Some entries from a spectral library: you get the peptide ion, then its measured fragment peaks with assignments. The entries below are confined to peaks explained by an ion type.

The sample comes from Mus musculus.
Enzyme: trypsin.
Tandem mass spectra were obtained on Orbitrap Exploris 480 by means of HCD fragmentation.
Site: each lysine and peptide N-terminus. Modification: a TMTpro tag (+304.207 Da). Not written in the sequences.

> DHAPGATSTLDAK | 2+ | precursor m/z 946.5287
Masse 305.216, Int. 17 = intact tag
Masse 420.244, Int. 65 = b1
Masse 451.323, Int. 39 = y1
Masse 522.361, Int. 48 = y2
Masse 529.310, Int. 18 = a2
Masse 557.304, Int. 71 = b2
Masse 600.347, Int. 31 = a3
Masse 628.342, Int. 100 = b3
Masse 637.389, Int. 23 = y3
Masse 750.473, Int. 11 = y4
Masse 851.522, Int. 10 = y5
Masse 853.456, Int. 10 = b6
Masse 1039.604, Int. 9 = y7
Masse 1246.701, Int. 8 = y10-H2O
Masse 1264.716, Int. 83 = y10
Masse 1335.754, Int. 16 = y11
Masse 1370.698, Int. 25 = b11
Masse 1472.814, Int. 13 = y12
ID confidence: 0.99

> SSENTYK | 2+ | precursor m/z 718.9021
Masse 305.216, Int. 49 = intact tag
Masse 392.249, Int. 37 = b1
Masse 451.323, Int. 100 = y1
Masse 479.283, Int. 19 = b2
Masse 608.325, Int. 42 = b3
Masse 614.387, Int. 52 = y2
Masse 709.898, Int. 18 = parent-H2O 2+
Masse 715.435, Int. 29 = y3
Masse 722.368, Int. 46 = b4
Masse 795.421, Int. 16 = a5
Masse 805.406, Int. 15 = b5-H2O
Masse 823.416, Int. 61 = b5
Masse 829.479, Int. 31 = y4
Masse 986.481, Int. 39 = b6
Masse 1045.553, Int. 30 = y6
ID confidence: 0.99

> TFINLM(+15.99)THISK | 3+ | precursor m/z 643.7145
Masse 120.082, Int. 56 = imm(F)
Masse 305.216, Int. 60 = intact tag
Masse 451.323, Int. 100 = y1
Masse 538.356, Int. 78 = y2
Masse 553.335, Int. 25 = b2
Masse 651.441, Int. 28 = y3
Masse 666.420, Int. 23 = b3
Masse 780.463, Int. 38 = b4
ID confidence: 0.99